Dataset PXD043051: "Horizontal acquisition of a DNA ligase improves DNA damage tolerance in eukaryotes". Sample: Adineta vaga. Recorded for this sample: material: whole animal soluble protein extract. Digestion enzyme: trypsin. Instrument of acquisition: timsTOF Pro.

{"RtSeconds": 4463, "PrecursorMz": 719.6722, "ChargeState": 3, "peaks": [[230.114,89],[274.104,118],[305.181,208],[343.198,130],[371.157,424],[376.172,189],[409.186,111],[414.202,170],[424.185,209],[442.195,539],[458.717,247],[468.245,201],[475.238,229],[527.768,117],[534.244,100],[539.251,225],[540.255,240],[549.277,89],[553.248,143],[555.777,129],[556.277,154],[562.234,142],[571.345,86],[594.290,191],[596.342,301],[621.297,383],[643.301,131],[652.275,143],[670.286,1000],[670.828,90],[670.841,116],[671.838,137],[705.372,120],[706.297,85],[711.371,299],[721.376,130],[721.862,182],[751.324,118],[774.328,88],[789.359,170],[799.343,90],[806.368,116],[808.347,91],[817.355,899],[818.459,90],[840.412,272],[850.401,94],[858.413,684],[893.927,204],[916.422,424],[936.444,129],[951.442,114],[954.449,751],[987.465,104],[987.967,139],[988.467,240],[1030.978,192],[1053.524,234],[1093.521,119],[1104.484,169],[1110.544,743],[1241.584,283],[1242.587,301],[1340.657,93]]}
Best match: PSADAPMFVMGVNEDKYTGK, 99%
Modifications: none
Monoisotopic mass: 2155.9918 Da
Error: +1.4 ppm
Matched intensity: 73%
Bond coverage: 15 of 19
Precursor neutral mass: 2155.995 Da
Specificity: one end was not made by the enzyme
Residues the ladder does not order: P1-A3, T18-K20
Labelled peaks:
- 274.104: internal SAD
- 305.181: y3
- 371.157: b4
- 376.172: internal PMF
- 414.202: a5
- 424.185: b5-H2O
- 442.195: b5
- 468.245: y4
- 475.238: internal PMFV
- 539.251: b6
- 555.777: y10^2+
- 556.277: y10^2+ iso1
- 596.342: y5
- 621.297: y11^2+
- 652.275: b7-H2O
- 670.286: b7
- 670.828: y12^2+
- 711.371: y6
- 789.359: a8
- 799.343: b8-H2O
- 817.355: b8
- 840.412: y7
- 858.413: y15^2+
- 893.927: y16^2+
- 916.422: b9
- 936.444: y8-H2O
- 951.442: y17^2+
- 954.449: y8
- 1053.524: y9
- 1093.521: y10-NH3
- 1104.484: b11
- 1110.544: y10
- 1241.584: y11
- 1242.587: y11 iso1
- 1340.657: y12